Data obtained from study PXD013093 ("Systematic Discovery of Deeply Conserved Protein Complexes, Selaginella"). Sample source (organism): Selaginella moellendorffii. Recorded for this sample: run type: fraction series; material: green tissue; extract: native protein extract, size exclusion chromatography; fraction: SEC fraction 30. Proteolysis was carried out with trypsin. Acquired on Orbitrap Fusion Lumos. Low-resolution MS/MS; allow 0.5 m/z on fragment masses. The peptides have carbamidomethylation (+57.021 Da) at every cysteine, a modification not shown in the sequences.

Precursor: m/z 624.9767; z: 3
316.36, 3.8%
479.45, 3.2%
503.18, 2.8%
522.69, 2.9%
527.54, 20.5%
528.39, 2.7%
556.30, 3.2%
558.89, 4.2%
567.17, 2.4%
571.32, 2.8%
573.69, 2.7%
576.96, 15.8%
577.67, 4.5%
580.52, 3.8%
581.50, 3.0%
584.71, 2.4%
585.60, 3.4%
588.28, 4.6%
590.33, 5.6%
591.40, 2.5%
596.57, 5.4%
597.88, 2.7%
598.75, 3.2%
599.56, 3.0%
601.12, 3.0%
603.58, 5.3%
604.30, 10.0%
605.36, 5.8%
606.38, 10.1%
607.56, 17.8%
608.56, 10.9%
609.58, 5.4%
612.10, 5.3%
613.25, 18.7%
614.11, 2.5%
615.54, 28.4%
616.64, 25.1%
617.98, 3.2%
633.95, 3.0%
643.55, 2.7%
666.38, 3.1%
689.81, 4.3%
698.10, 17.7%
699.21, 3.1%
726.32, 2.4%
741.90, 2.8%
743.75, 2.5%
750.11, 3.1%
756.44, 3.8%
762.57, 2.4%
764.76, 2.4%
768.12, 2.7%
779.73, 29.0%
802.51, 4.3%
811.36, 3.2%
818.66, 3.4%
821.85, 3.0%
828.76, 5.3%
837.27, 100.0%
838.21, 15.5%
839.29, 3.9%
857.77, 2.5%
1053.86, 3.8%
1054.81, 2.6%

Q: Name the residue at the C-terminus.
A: K, lysine.

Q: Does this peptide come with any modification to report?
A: No.

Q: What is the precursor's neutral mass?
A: Take the m/z, subtract 1.00728, multiply what remains by 3, and you get 1871.908 Da.

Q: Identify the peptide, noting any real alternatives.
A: SLDYELVPVNMAAGEHK (near certain, 99%)

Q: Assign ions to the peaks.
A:
837.27,y15++
779.73,y14++
527.54,y10++
698.10,y13++
576.96,y11++

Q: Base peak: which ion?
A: m/z 837.27 represents y15++, namely the last 15 residues (DYELVPVNMAAGEHK), charge 2+.